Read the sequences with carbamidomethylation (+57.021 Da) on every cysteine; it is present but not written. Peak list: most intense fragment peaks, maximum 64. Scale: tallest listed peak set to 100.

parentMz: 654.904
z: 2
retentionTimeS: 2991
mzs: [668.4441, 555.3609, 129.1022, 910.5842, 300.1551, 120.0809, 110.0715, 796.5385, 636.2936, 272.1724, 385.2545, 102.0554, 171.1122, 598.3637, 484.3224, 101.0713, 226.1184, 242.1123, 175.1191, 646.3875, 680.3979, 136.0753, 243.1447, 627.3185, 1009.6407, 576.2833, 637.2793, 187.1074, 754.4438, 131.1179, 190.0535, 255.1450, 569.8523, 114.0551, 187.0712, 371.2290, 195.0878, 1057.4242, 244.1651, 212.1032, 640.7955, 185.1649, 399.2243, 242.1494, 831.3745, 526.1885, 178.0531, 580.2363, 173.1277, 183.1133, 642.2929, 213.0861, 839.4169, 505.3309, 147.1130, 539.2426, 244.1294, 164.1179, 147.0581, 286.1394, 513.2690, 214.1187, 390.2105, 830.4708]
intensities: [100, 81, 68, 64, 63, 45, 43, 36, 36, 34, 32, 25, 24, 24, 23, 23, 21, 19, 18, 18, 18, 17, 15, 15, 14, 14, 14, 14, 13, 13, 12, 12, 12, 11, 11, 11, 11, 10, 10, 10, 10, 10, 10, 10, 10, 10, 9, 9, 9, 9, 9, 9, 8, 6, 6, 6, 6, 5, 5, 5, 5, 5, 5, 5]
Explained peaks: 175.1191 is y1 +R | 272.1724 is y2 +P | 385.2545 is y3 +L | 484.3224 is y4 +V | 555.3609 is y5 +A | 668.4441 is y6 +L | 796.5385 is y7 +K | 910.5842 is y8 +N | 1009.6407 is y9 +V | 505.3309 is y9 2+ | 569.8523 is y10 2+ +E | 598.3637 is y11 2+ +G | 171.1122 is b2 +LG | 300.1551 is b3 +E | 399.2243 is b4 +V | 513.2690 is b5 +N | 754.4438 is b7 +KL | 255.1450 is y2-NH3 | 371.2290 is a4 | 646.3875 is precursor-NH3 2+ | 187.0712 is GE internal | 214.1187 is VN internal | 243.1447 is NK internal | 286.1394 is GEV internal | 102.0554 is immonium E
Candidate sequences:
  LGEVNKLAVLPR: 0.99
Molecular formula: C59H105N17O16 | Calculated mass: 1307.7925 Da | Cleavages seen: 11 of 11 | Protein: Leucine-rich repeat-containing protein 51 (LRRC51, Q96E66) | Organism: Homo sapiens | Stretches of unproven order: none

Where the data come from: Sample origin: Homo sapiens. The sample: material: ejaculated spermatozoa. For digestion, trypsin was used. Fragmentation mode: HCD.